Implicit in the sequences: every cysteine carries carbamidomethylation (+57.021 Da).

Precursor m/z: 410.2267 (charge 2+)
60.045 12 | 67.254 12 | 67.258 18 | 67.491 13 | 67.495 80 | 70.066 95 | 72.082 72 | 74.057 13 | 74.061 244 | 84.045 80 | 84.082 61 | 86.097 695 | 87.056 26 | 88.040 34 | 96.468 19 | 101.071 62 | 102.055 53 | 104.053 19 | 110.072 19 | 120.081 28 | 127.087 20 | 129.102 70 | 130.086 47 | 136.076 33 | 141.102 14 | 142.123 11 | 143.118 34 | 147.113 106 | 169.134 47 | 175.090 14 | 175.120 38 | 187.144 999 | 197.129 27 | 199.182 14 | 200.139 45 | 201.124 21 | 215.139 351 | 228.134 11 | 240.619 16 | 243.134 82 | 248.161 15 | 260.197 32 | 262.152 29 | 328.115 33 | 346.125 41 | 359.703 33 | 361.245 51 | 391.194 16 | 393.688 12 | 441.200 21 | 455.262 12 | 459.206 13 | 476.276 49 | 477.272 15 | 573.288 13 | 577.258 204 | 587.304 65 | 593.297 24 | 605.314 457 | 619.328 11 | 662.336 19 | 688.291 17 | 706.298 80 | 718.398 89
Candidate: TLEDTIK
ID confidence: 0.99
Lower-ranked matches: none
Chemical formula: C35H62N8O14
Monoisotopic mass: 818.4385 Da
Intensity explained: 75%
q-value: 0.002
Source protein: Nex-1 (WBGene00099462, A0A2A6CHH4)
Matched peaks:
60.045 12 [?] | 67.254 12 [?] | 67.258 18 [?] | 67.491 13 [?] | 67.495 80 [?] | 70.066 95 [?] | 72.082 72 [?] | 74.057 13 [?] | 74.061 244 [a1] | 84.045 80 [E-18 immonium] | 84.082 61 [K-17 immonium] | 86.097 695 [L/I immonium] | 87.056 26 [?] | 88.040 34 [D immonium] | 96.468 19 [?] | 101.071 62 [?] | 102.055 53 [E immonium] | 104.053 19 [?] | 110.072 19 [?] | 120.081 28 [?] | 127.087 20 [?] | 129.102 70 [y1-18] | 130.086 47 [y1-17] | 136.076 33 [?] | 141.102 14 [?] | 142.123 11 [?] | 143.118 34 [?] | 147.113 106 [y1] | 169.134 47 [?] | 175.090 14 [?] | 175.120 38 [?] | 187.144 999 [a2] | 197.129 27 [b2-18] | 199.182 14 [?] | 200.139 45 [?] | 201.124 21 [?] | 215.139 351 [b2] | 228.134 11 [?] | 240.619 16 [?] | 243.134 82 [internal-LE] | 248.161 15 [?] | 260.197 32 [y2] | 262.152 29 [?] | 328.115 33 [internal-EDT-18] | 346.125 41 [internal-EDT] | 359.703 33 [y6^2] | 361.245 51 [y3] | 391.194 16 [?] | 393.688 12 [?] | 441.200 21 [b4-18] | 455.262 12 [?] | 459.206 13 [b4] | 476.276 49 [y4] | 477.272 15 [?] | 573.288 13 [?] | 577.258 204 [?] | 587.304 65 [y5-18] | 593.297 24 [?] | 605.314 457 [y5] | 619.328 11 [?] | 662.336 19 [?] | 688.291 17 [?] | 706.298 80 [?] | 718.398 89 [y6]

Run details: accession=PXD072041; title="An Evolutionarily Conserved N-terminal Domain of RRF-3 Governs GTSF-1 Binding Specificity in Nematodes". Species listed for the study: Caenorhabditis briggsae and Pristionchus pacificus. The protein sample was treated with trypsin for digestion. These are HCD spectra acquired on Q Exactive Plus.